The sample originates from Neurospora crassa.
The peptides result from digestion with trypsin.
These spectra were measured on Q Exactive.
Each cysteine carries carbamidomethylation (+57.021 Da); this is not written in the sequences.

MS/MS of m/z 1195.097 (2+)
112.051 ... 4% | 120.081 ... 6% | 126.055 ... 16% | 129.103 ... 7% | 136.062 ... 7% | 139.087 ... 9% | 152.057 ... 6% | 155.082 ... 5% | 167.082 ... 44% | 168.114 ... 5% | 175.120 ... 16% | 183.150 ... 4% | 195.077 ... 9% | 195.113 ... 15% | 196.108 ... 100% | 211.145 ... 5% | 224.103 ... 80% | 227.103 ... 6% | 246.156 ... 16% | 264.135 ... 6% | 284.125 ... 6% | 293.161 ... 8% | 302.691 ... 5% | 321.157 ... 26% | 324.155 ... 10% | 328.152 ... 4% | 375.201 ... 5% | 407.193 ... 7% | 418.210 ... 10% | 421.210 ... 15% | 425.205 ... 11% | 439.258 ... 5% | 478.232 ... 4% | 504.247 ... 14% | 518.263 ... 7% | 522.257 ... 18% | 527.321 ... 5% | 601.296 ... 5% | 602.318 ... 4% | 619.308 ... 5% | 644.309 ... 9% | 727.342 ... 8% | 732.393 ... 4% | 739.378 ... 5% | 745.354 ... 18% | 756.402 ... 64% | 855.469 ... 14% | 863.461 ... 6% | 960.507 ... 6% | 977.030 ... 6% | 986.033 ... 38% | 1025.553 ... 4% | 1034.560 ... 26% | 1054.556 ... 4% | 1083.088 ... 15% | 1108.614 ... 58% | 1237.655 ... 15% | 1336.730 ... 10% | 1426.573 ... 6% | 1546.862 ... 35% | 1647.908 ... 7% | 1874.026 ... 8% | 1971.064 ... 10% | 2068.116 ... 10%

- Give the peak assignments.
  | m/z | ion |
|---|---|
| 175.120 | y1 +R |
| 246.156 | y2 +A |
| 375.201 | y3 +E |
| 756.402 | y8 |
| 855.469 | y9 +V |
| 1108.614 | y12 +PGV |
| 1237.655 | y13 +E |
| 1336.730 | y14 +V |
| 1546.862 | y16 +PI |
| 1647.908 | y17 +T |
| 1874.026 | y19 +PE |
| 1971.064 | y20 +P |
| 986.033 | y20++ |
| 2068.116 | y21 +P |
| 1034.560 | y21++ |
| 1083.088 | y22++ +P |
| 739.378 | y8-NH3 |
| 977.030 | y20-H2O++ |
| 1025.553 | y21-H2O++ |
| 224.103 | b3-H3PO4 |
| 321.157 | b4-H3PO4 |
| 418.210 | b5-H3PO4 |
| 644.309 | b7-H3PO4 |
| 745.354 | b8-H3PO4 |
| 1054.556 | b11-H3PO4 |
| 155.082 | internal PG |
| 183.150 | internal PI-CO |
| 195.113 | internal PP |
| 211.145 | internal PI |
| 227.103 | internal PE |
| 284.125 | internal EPG |
| 324.155 | internal PPE |
| 328.152 | internal PET |
| 421.210 | internal PPPE |
| 425.205 | internal PPET |
| 439.258 | internal PIVE |
| 518.263 | internal PPPPE |
| 522.257 | internal PPPET |
| 619.308 | internal PPPPET |

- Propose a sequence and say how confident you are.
  GS[Phospho]PPPPETPIVEPGVVPGGGIEAR
Reliability: secure

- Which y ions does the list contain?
  y1, y2, y3, y8, y9, y12, y13, y14, y16, y17, y19, y20, y21 and y22.

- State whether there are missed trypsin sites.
  None present.

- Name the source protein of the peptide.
  Fso1 (so, Q7SDK1), residues 259 to 282.